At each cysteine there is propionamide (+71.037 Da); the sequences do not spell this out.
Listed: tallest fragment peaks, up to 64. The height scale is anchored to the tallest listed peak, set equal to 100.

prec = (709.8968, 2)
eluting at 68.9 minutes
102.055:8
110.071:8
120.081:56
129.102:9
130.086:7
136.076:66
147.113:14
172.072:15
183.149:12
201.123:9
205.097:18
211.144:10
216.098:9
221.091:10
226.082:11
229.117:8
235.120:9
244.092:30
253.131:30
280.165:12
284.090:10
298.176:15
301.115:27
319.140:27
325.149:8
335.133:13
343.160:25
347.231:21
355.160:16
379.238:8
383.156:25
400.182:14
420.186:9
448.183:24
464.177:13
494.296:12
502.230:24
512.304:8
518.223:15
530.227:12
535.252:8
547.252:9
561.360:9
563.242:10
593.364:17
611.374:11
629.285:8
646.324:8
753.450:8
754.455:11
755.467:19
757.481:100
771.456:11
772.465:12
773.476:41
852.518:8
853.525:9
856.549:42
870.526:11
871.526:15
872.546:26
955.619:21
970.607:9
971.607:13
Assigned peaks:
147.11: y1+ +K
347.23: y3+ +TV
561.36: y5+ +TI
773.48: y7+ +P(+15.99)V
872.55: y8+ +V
971.61: y9+ +V
205.10: b2+ +FG
319.14: b3+ +N
448.18: b4+ +E
547.25: b5+ +V
646.32: b6+ +V
129.10: y1-H2O+
130.09: y1-NH3+
755.47: y7-H2O+
530.23: b5-NH3+
420.19: a4+
301.12: GNE internal
325.15: NEV-H2O internal
343.16: NEV internal
400.18: GNEV internal
102.06: immonium E
120.08: immonium F
Peptide call: FGNEVVP(+15.99)VTITVK [likely, 70%]
Observed mass: 1417.779 Da

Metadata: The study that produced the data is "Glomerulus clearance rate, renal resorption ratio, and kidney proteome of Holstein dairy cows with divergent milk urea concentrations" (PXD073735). Sample from Bos taurus. Experimental condition: strain: German Holstein; material: kidney cortex and medulla; medium: total mixed ration, 15% crude protein. Cleaved with trypsin. Measurements were performed with Q Exactive HF as the instrument.